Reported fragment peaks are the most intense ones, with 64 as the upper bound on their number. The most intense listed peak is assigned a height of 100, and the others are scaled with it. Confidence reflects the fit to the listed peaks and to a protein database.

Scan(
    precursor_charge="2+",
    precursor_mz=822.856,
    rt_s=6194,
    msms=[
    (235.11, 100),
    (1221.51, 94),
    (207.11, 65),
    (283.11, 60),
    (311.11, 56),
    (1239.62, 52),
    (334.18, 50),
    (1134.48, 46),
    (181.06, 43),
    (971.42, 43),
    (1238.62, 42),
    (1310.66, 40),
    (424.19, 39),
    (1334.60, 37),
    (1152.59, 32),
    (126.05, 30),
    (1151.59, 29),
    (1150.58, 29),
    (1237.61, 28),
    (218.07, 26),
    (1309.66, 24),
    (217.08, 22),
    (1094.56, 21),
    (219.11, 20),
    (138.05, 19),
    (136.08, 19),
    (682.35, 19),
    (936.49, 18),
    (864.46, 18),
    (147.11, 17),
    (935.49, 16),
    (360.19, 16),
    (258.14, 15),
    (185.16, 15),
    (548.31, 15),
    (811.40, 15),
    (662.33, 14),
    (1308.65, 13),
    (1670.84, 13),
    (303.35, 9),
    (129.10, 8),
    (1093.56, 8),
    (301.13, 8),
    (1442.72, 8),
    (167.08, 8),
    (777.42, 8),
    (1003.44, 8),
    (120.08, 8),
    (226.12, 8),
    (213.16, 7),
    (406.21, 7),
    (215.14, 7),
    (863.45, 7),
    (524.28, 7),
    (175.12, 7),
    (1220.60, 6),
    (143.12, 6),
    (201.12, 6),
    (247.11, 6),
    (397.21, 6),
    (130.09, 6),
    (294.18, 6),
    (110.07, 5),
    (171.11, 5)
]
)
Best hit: M[Oxidation]YLSYC[Carbamidomethyl]ESAFTTR
Estimated confidence: almost certain
Other candidates: n/a
Modified residues: oxidation on M1 and carbamidomethylation on C6
Calculated monoisotopic mass: 1643.6960 Da
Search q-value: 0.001
Order taken from the database: M1-Y2, S8-A9, F10-T12
Matched peaks: 120.08 [imm(F)]; 136.08 [imm(Y)]; 175.12 [y1]; 247.11 [b2-CH4SO]; 283.11 [a2]; 311.11 [b2]; 360.19 [b3-CH4SO]; 424.19 [b3]; 524.28 [y4]; 682.35 [y6]; 811.40 [y7]; 971.42 [y8]; 1134.48 [y9]; 1221.51 [y10]; 1334.60 [y11]

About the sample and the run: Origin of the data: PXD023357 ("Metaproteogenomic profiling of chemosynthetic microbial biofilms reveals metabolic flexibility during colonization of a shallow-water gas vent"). Experimental condition: organism: microbial mat metagenome (Epsilon- and Gammaproteobacteria); material: filamentous microbial biofilm; setting: shallow-water marine gas vent, about 3 m depth; extract: total protein, Laemmli buffer and urea, in-gel trypsin digest; method: label-free nanoLC-MS/MS, C18, Q Exactive HF, data-dependent acquisition. Digestion was done with trypsin.